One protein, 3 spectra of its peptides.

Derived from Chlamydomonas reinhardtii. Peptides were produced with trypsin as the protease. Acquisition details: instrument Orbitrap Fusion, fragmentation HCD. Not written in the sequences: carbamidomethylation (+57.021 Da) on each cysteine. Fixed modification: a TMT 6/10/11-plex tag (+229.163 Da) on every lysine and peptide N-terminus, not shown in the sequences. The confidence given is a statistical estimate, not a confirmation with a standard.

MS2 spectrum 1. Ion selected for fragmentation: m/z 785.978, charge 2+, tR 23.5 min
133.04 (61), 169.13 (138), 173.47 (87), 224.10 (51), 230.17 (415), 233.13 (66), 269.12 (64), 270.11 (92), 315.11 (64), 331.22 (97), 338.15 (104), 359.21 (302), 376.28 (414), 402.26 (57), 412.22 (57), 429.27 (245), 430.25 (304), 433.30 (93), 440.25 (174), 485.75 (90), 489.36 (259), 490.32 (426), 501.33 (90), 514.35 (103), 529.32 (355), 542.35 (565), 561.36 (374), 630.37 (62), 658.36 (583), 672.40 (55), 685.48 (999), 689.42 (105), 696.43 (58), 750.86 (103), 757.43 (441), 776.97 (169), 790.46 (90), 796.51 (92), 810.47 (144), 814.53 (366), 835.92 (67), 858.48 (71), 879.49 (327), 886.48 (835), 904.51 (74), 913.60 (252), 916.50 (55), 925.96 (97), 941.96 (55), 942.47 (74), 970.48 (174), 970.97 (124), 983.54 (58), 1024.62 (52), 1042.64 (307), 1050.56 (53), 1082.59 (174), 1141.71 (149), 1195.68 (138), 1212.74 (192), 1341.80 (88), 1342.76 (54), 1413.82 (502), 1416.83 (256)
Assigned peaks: 230.17 -> intact tag; 331.22 -> a1+; 359.21 -> b1+; 376.28 -> y1+; 402.26 -> a2+; 430.25 -> b2+; 489.36 -> y2+; 501.33 -> a3+; 529.32 -> b3+; 630.37 -> a4+; 658.36 -> b4+; 685.48 -> y4+; 757.43 -> b5+; 776.97 -> prec-H2O++; 796.51 -> y5-H2O+; 814.53 -> y5+; 858.48 -> a6+; 886.48 -> b6+; 913.60 -> y6+; 983.54 -> b7+; 1024.62 -> y7-H2O+; 1042.64 -> y7+; 1082.59 -> b8+; 1141.71 -> y8+; 1195.68 -> b9+; 1212.74 -> y9+
Proposed sequence: EAVEVEPVLK (confidence 99%)

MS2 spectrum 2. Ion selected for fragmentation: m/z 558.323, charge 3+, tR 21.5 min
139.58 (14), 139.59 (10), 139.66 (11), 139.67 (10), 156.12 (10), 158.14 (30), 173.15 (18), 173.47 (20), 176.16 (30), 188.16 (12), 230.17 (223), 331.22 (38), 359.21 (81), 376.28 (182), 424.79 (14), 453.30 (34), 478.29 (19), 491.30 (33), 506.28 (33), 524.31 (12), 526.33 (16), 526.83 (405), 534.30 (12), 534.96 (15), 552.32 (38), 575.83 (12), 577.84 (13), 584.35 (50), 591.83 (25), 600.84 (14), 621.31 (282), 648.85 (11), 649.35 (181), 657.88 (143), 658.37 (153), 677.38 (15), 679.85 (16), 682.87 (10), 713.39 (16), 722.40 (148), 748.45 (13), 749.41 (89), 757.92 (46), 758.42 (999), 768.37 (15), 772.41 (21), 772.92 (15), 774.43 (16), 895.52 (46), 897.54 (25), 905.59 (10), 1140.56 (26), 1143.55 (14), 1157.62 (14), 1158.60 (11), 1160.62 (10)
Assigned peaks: 230.17 -> intact tag; 331.22 -> a1+; 359.21 -> b1+; 376.28 -> y1+; 424.79 -> y3++; 453.30 -> y4++; 478.29 -> a2+; 491.30 -> y2+; 506.28 -> b2+; 526.83 -> y5++; 552.32 -> prec-H2O+++; 575.83 -> y6-NH3++; 584.35 -> y6++; 591.83 -> b6++; 621.31 -> b3+; 649.35 -> b7++; 657.88 -> y7++; 677.38 -> int(DFGK); 905.59 -> y4+
Proposed sequence: EFDFGKDK (confidence 99%)

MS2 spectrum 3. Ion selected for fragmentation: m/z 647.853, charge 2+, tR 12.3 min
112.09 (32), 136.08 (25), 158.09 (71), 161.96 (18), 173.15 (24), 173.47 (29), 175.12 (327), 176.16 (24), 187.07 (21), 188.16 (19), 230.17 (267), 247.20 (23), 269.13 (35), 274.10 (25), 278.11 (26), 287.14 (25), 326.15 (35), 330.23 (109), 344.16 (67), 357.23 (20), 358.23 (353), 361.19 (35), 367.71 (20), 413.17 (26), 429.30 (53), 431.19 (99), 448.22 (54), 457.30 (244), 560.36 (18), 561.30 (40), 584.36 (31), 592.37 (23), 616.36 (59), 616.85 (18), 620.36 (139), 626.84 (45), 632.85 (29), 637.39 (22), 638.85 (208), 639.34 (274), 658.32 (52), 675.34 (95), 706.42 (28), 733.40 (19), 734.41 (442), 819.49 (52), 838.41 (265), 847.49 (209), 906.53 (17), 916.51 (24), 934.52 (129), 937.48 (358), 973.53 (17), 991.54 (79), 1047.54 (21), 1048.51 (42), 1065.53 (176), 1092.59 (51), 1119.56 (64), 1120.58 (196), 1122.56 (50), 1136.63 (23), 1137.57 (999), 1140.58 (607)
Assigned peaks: 112.09 -> Imm-R-NH3; 136.08 -> Imm-Y; 158.09 -> y1-NH3+; 175.12 -> y1+; 187.07 -> int(GE); 230.17 -> intact tag; 274.10 -> int(SGE); 278.11 -> int(YN); 287.14 -> y2-NH3+; 330.23 -> a1+; 344.16 -> y3-NH3+; 358.23 -> b1+; 361.19 -> y3+; 429.30 -> a2+; 431.19 -> y4-NH3+; 448.22 -> y4+; 457.30 -> b2+; 561.30 -> y5+; 592.37 -> a3+; 620.36 -> b3+; 638.85 -> prec-H2O++; 639.34 -> prec-NH3++; 658.32 -> y6-NH3+; 675.34 -> y6+; 734.41 -> b4+; 819.49 -> a5+; 838.41 -> y7+; 847.49 -> b5+; 906.53 -> a6+; 916.51 -> b6-H2O+; 934.52 -> b6+; 937.48 -> y8+; 973.53 -> b7-H2O+; 991.54 -> b7+; 1092.59 -> a8+; 1120.58 -> b8+
Proposed sequence: QVYNISGER (confidence 99%)

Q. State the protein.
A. 38 kDa ribosome-associated protein (Rap38, Q6Y682).

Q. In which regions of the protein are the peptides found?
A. EAVEVEPVLK (146-155), QVYNISGER (275-283), EFDFGKDK (312-319).

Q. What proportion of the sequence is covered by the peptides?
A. Of the 401 residues in the protein, the peptides cover 27, or 7%.